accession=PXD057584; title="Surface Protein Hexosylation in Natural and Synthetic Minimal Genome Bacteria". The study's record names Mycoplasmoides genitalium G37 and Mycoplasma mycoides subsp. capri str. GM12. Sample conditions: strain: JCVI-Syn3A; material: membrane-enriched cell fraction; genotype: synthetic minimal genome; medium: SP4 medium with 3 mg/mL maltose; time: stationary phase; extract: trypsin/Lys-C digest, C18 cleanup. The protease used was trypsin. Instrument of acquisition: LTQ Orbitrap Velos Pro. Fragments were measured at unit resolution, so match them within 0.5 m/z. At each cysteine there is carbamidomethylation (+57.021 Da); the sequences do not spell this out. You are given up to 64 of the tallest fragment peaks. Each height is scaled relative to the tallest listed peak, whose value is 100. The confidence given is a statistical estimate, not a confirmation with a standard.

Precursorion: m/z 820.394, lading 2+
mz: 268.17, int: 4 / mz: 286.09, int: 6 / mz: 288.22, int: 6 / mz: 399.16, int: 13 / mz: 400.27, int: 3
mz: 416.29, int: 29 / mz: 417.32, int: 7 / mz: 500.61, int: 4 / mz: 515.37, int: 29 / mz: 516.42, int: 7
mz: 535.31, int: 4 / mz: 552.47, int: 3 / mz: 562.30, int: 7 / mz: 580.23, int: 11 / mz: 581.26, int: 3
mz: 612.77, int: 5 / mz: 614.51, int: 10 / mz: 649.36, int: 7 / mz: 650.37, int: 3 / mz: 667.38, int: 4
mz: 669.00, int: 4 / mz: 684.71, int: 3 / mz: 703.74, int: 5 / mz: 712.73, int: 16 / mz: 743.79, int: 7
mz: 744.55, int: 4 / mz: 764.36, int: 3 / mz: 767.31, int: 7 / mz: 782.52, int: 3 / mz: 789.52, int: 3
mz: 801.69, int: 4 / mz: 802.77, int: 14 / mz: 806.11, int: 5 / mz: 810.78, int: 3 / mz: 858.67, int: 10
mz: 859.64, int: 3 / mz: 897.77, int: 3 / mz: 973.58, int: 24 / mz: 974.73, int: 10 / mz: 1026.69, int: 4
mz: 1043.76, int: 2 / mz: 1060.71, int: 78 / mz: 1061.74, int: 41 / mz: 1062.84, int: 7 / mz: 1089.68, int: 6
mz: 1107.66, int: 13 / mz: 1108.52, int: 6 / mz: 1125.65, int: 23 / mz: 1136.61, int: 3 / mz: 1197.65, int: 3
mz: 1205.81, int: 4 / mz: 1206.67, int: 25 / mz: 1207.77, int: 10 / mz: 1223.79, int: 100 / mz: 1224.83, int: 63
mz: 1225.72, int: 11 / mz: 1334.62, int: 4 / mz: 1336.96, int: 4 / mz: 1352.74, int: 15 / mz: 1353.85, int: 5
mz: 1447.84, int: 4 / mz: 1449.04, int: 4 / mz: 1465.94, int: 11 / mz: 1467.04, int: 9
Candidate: DTSIYSDDEVVQLR
Certainty: firm, 99%
Other candidates: none in contention
Matched intensity: 83%
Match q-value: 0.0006
Source protein: DNA-directed RNA polymerase subunit alpha (rpoA, Q6MSP9)
Protein positions: 90-103
Measured neutral mass: 1638.773 Da
Cleavage: one end was not made by the enzyme
Residues whose order the peaks leave open: D1-T2
Fragment matches: 1223.79 (y10), 1060.71 (y9), 1224.83 (y10 13C), 1061.74 (y9 13C), 515.37 (y4), 416.29 (y3), 1206.67 (b11-H2O or y10-NH3), 973.58 (y8), 1125.65 (b10), 712.73 (y12++), 1352.74 (b12), 399.16 (b4-H2O), 1107.66 (b10-H2O), 580.23 (b5), 1465.94 (b13), 614.51 (y5), 858.67 (y7), 974.73 (y8 13C), 1467.04 (b13 13C), 562.30 (b5-H2O), 516.42 (y4 13C), 743.79 (y6), 649.36 (b6-H2O), 1108.52 (b10-H2O 13C), 288.22 (y2), 1353.85 (b12 13C), 1447.84 (b13-H2O), 1334.62 (b12-H2O), 669.00 (y11++), 1205.81 (y10-H2O), 1336.96 (y11), 1026.69 (b9), 667.38 (b6), 859.64 (y7 13C), 400.27 (b4-H2O 13C), 782.52 (b7), 581.26 (b5 13C), 552.47 (a5), 650.37 (b6-H2O 13C), 764.36 (b7-H2O), 1043.76 (y9-NH3)